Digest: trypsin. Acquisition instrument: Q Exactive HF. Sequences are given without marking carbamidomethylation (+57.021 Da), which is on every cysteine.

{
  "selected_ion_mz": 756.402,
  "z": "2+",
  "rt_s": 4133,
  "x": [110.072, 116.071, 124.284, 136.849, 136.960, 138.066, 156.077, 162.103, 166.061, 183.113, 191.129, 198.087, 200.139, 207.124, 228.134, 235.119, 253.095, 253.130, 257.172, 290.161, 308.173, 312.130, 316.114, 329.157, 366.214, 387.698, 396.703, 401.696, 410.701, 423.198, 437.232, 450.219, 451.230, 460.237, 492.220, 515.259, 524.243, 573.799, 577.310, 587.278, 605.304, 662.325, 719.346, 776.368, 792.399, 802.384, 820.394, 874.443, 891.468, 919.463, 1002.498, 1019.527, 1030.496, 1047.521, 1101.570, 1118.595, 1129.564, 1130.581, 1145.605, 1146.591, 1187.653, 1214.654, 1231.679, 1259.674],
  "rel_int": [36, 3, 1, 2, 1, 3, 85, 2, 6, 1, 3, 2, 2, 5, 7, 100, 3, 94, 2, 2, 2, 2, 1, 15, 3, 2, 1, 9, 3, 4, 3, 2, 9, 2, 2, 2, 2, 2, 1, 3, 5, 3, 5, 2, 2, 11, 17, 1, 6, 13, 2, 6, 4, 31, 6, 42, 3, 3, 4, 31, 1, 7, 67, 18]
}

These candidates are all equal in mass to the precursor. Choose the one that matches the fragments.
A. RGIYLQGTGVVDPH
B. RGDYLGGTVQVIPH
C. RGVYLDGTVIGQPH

Option B: RGDYLGGTVQVIPH. Matched b and y fragment ions: 3 for A, 16 for B and 3 for C.

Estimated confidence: near certain, 99%
Peak assignments: y(1) +H 156.08; y(2) +P 253.13; y(3) +I 366.21; b(3) +RGD 329.16; b(4) +Y 492.22; b(5) +L 605.30; b(6) +G 662.33; b(7) +G 719.35; b(8) +T 820.39; b(8)++ 410.70; b(9) +V 919.46; b(9)++ 460.24; b(10) +Q 1047.52; b(11) +V 1146.59; b(11)++ 573.80; b(12) +I 1259.67; y(1)-H2O 138.07; y(2)-H2O 235.12; b(3)-NH3 312.13; b(8)-H2O 802.38; b(8)-H2O++ 401.70; b(9)-H2O++ 451.23; b(10)-NH3 1030.50; b(10)-H2O++ 515.26; b(11)-NH3 1129.56; a(5) 577.31; a(8) 792.40; a(9) 891.47; a(10) 1019.53; a(11) 1118.60; a(12) 1231.68; internal VQ-CO 200.14; internal VQ 228.13; imm H 110.07